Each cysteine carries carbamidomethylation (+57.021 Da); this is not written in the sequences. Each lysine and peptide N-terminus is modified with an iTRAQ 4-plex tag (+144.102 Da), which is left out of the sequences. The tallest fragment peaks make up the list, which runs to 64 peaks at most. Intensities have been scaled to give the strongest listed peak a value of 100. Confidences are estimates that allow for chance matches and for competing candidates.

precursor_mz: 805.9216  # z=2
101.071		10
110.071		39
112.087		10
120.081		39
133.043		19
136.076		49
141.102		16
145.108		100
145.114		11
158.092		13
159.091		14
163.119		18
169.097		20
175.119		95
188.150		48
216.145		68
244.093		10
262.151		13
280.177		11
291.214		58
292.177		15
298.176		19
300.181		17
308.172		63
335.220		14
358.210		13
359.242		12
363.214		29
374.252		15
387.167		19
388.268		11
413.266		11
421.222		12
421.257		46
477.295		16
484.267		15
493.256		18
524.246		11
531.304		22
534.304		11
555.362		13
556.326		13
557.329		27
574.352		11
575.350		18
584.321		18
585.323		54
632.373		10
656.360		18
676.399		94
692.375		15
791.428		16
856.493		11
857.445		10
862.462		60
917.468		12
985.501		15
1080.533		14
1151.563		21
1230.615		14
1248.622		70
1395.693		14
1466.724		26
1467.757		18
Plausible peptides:
1. AFPAW[Dioxidation]ADTSILSR, 90%
Chemical formula: C70[13C]3H111N18[15N]O22
Matched intensity: 52%
Backbone bonds with an ion: 10 of 12
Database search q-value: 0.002
Protein match: Methylmalonate-semialdehyde/malonate-semialdehyde dehydrogenase [acylating], mitochondrial (Aldh6a1, Q9EQ20)
Position in protein: 89-101
Taxon: Mus musculus
Observed mass: 1609.829 Da
Fragment assignments: 175.119 [y1+], 262.151 [y2+], 575.350 [y5+], 676.399 [y6+], 791.428 [y7+], 862.462 [y8+], 1080.533 [y9+], 1151.563 [y10+], 1248.622 [y11+], 1395.693 [y12+], 216.145 [b1+], 363.214 [b2+], 531.304 [b4+], 158.092 [y1-NH3+], 358.210 [y3-NH3+], 1230.615 [y11-H2O+], 188.150 [a1+], 335.220 [a2+], 141.102 [internal-PA-CO], 169.097 [internal-PA], 387.167 [internal-PAW[Dioxidation]], 112.087 [imm R-NH3], 120.081 [imm F], 159.091 [imm W], 145.108 [intact tag]

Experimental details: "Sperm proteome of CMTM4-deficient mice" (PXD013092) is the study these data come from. Sample organism: Mus musculus. Conditions of this sample: material: sperm; itraq mix: Cmtm4 knockout and wild type. Cleavage enzyme: trypsin. MS/MS acquired on Q Exactive.